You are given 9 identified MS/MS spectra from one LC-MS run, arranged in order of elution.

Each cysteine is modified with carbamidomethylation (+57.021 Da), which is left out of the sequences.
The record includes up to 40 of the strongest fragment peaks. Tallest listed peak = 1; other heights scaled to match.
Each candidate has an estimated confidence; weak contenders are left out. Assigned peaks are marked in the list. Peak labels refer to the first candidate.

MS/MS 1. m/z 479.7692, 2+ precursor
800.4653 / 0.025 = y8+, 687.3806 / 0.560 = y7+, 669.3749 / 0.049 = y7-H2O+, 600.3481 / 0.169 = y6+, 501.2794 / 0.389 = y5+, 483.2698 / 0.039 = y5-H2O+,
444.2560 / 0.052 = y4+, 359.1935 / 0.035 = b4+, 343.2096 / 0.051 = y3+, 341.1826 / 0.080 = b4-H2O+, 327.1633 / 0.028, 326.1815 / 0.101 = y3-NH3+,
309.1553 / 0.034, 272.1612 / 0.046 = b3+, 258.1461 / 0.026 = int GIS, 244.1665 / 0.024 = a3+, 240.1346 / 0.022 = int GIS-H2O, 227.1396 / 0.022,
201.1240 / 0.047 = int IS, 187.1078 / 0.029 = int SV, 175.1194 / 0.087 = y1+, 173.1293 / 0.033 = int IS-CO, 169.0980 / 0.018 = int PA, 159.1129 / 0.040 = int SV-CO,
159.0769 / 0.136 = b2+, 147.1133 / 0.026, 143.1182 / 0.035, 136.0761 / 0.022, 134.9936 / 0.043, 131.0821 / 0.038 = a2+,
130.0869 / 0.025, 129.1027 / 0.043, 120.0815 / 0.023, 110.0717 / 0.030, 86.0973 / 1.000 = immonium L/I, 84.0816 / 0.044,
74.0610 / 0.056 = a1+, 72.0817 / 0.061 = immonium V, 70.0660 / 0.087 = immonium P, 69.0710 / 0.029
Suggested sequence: TGISVGTPAR
Confidence in the match: 99%
Molecular formula: C40H71N13O14

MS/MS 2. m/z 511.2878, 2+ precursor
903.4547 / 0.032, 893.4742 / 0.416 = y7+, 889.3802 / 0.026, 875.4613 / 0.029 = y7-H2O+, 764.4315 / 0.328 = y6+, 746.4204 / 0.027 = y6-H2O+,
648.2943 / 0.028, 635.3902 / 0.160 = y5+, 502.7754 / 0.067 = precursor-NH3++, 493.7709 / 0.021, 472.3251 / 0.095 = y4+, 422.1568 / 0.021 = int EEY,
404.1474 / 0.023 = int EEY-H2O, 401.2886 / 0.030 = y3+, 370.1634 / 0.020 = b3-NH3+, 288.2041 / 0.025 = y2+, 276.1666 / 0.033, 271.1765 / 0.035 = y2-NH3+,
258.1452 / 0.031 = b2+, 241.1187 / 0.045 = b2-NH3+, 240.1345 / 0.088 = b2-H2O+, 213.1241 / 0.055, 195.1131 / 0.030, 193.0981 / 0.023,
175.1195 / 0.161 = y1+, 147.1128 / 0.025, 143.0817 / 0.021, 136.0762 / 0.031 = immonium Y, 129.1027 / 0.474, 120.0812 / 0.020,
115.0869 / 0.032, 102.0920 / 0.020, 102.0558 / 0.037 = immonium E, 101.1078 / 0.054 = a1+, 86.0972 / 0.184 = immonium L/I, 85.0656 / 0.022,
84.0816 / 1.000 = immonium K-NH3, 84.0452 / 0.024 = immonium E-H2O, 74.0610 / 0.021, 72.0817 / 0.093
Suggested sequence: KEEYAIIR
Confidence in the match: 99%
Molecular formula: C46H76N12O14

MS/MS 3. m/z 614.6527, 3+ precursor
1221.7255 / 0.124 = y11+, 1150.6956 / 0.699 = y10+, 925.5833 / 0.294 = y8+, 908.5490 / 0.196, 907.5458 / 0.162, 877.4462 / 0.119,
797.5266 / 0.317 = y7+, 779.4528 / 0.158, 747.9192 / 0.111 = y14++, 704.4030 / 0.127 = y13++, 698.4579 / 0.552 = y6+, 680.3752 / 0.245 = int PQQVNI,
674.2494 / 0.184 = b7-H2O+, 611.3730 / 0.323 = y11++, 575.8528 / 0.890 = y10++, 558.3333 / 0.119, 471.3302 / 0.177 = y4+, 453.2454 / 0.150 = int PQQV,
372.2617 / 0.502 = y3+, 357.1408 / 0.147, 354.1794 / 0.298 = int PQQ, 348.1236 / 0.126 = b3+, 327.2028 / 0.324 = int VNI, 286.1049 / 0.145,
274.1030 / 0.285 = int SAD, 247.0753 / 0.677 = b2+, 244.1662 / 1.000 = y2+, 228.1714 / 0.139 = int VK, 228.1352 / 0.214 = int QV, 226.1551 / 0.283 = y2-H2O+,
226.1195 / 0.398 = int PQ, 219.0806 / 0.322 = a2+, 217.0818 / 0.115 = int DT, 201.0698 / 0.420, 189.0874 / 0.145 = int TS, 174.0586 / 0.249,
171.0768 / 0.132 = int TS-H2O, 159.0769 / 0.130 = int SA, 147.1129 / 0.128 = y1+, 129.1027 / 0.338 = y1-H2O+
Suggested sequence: MDTSADAPQQVNIVKPK
Confidence in the match: 99%
Molecular formula: C78H132N22O27S
Species: Gibberella zeae

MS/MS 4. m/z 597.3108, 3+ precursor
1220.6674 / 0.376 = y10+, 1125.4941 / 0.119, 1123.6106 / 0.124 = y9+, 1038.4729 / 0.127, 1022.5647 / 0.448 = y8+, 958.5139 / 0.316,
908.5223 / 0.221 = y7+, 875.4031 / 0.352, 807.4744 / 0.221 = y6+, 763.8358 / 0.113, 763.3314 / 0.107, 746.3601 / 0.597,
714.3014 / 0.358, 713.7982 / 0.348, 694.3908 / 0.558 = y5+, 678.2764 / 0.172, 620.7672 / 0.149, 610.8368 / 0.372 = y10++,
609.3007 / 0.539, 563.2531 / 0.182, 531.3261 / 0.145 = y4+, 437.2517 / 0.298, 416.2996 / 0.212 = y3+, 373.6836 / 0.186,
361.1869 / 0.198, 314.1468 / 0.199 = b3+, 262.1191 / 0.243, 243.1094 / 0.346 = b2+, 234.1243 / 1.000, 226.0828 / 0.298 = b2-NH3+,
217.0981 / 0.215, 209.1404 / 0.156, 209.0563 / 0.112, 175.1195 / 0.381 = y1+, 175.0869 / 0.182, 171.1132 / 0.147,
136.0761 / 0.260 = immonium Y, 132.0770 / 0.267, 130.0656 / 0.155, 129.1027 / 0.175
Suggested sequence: NQAAANPTNTIYDIKR
Confidence in the match: 99%
Molecular formula: C76H124N24O26
Species: Gibberella zeae
Likely interfering peptide: NFVADDSYEHGDYVR (3+), giving 262.12 (b2+), 361.19 (b3+), 437.25 (y3+), 609.30 (y5+), 746.36 (y6+), 875.40 (y7+), 1038.47 (y8+), 1125.49 (y9+)

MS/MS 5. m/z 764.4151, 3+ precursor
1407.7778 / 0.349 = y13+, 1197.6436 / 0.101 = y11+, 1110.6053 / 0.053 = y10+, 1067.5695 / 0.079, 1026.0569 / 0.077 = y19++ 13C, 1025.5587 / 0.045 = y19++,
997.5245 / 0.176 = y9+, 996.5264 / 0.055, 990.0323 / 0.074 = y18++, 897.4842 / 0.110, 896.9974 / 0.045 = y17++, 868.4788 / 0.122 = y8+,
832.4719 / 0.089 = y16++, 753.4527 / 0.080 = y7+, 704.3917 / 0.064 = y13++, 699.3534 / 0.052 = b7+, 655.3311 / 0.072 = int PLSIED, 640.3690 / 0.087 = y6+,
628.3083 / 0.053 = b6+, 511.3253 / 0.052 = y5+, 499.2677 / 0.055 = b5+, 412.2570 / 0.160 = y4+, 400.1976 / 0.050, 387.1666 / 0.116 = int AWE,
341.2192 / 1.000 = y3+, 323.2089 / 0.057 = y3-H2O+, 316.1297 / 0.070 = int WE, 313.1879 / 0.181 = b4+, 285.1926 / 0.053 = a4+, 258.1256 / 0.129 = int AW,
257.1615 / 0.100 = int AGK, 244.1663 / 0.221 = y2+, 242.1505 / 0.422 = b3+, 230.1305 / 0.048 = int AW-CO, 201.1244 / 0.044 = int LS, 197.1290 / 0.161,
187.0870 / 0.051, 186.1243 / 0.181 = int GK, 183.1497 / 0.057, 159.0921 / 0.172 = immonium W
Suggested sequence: AAVAWEAGKPLSIEDIEVAPPK
Confidence in the match: 99%
Molecular formula: C105H167N25O32
Species: Gibberella zeae

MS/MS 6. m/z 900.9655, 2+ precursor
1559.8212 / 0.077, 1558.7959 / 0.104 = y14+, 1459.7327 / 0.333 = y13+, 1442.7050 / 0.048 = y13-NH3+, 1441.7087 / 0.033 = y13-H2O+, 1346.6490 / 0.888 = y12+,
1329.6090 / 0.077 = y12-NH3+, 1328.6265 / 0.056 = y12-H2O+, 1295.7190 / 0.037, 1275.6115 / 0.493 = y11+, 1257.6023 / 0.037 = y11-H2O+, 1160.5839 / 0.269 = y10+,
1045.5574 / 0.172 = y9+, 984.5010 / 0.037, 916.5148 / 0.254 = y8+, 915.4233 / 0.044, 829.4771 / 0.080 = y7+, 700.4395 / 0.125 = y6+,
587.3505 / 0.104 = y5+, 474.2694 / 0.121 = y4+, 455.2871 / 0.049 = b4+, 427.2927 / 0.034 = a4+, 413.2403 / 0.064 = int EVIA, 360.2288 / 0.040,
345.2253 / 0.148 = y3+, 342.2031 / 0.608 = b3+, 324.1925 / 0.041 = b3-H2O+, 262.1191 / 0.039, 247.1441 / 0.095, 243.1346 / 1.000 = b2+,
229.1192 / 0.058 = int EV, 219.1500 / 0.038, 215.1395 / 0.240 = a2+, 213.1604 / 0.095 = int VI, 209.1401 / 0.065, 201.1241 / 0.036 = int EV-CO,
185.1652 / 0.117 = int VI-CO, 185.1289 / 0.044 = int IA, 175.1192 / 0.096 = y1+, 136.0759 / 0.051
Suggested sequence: IEVIADDESEIIEAVR
Confidence in the match: 99%
Molecular formula: C77H129N19O30
Species: Gibberella zeae

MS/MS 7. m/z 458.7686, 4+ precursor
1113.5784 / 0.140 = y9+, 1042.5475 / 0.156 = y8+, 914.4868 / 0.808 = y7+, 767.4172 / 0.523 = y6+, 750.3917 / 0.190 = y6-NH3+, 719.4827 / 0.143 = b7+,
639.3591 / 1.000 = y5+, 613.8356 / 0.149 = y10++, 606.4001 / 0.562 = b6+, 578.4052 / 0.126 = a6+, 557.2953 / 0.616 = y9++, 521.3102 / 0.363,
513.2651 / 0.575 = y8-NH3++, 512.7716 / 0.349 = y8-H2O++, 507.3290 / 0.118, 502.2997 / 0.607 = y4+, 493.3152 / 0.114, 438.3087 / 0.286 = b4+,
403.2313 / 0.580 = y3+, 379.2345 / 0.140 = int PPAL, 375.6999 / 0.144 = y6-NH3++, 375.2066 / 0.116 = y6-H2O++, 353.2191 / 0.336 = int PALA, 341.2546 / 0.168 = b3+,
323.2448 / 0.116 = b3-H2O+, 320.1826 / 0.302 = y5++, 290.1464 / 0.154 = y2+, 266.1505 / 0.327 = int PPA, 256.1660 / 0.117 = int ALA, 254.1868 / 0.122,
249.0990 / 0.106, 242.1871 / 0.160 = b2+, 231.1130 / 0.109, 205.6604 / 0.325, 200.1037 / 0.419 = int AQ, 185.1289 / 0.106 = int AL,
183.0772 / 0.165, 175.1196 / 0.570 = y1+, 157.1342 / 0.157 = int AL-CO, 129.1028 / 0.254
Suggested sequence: LKVPPALAQFQHVLDR
Confidence in the match: 99%
Molecular formula: C85H138N24O21
Species: Gibberella zeae

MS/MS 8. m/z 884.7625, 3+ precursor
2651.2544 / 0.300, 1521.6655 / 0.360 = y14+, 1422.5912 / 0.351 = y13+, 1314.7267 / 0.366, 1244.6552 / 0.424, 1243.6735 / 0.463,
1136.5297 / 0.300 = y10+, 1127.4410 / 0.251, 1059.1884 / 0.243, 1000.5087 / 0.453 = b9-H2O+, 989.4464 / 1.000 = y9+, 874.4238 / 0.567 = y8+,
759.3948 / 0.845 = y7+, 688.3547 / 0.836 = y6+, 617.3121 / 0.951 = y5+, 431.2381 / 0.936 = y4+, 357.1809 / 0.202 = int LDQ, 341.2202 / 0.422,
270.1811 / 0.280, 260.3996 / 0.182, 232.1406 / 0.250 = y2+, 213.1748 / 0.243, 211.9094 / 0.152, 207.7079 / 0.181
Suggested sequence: IGLDQLYQSLVDGNFDDAAWAQGR
Confidence in the match: 90%
Molecular formula: C117H174N32O39
Species: Gibberella zeae

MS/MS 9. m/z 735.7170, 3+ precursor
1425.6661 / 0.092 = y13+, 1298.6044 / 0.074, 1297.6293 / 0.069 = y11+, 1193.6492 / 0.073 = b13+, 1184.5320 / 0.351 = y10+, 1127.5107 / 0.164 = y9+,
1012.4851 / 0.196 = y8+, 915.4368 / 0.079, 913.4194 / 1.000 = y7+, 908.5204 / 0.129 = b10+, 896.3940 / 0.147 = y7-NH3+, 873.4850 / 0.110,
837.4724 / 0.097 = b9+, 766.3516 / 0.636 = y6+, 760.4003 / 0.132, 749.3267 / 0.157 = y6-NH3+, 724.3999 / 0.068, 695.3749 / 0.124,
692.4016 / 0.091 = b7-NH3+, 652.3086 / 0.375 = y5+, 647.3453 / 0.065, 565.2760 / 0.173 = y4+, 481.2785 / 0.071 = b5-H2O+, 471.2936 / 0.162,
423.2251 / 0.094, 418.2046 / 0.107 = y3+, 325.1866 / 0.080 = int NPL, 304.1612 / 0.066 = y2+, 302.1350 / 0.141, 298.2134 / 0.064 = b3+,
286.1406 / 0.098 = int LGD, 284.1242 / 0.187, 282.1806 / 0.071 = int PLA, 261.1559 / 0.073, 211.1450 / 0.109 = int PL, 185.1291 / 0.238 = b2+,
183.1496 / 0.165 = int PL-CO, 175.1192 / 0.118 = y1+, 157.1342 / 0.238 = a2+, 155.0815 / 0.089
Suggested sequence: ALLSNPLAGALGDVFNSFNER
Confidence in the match: 99%
Molecular formula: C98H153N27O31
Species: Gibberella zeae

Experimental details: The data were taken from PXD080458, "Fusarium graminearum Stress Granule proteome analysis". The biological source of the sample is Fusarium graminearum. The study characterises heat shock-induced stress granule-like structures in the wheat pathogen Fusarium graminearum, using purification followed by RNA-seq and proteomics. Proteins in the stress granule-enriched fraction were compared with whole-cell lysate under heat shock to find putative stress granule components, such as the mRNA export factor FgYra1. Stress granule-enriched fraction separated by SDS-PAGE; bands excised and trypsin digested; EASY-nLC-1000 with PepMap C18, 90 min gradient; Q Exactive, positive mode, data-dependent top-10 HCD. Sample conditions: extract: stress granule-enriched fraction. Enzyme: trypsin. Mass spectrometer: Q Exactive.